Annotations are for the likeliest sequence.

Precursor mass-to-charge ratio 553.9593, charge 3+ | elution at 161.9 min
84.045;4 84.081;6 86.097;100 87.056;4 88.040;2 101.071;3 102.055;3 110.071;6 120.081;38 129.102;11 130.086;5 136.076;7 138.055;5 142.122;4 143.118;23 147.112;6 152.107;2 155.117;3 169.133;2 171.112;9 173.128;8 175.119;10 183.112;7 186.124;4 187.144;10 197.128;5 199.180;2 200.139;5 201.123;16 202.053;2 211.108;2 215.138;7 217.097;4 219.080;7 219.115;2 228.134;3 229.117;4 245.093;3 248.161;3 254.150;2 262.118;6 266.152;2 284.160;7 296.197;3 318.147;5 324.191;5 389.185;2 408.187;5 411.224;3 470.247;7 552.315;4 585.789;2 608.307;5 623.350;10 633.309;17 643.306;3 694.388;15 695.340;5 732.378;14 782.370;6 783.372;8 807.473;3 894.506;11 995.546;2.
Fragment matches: 175.119 -> y1 +R; 470.247 -> y4 +GTH; 633.309 -> y5 +Y; 732.378 -> y6 +V; 171.112 -> b2 +AV; 389.185 -> b4 +AM[+15.9949]; 143.118 -> a2; 318.147 -> int VAM[+15.9949]; 86.097 -> L/I immonium; 87.056 -> N immonium; 110.071 -> H immonium; 136.076 -> Y immonium
ID: AVAM[+15.9949]VLNNVVYGTHR, fairly high
Monoisotopic mass: 1658.8563 Da
Matched intensity: 41%
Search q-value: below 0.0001
Protein: Metallo-beta-lactamase domain-containing protein (TRIADDRAFT_37642, B3RTI2)
Location: 475-489
Observed mass: 1658.856 Da
Probable second peptide in the scan: LTSLAATIYR (2+), giving 215.138 -> b2; 552.315 -> y4; 623.350 -> y5; 694.388 -> y6; 807.473 -> y7; 894.506 -> y8; 995.546 -> y9

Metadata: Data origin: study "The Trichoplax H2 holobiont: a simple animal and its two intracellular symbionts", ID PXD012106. Sampled organism(s): Trichoplax sp. H2. Sample details: material: whole animals. Enzyme used for proteolysis: trypsin. The peptide ions were fragmented by HCD; the mass spectrometer was Q Exactive.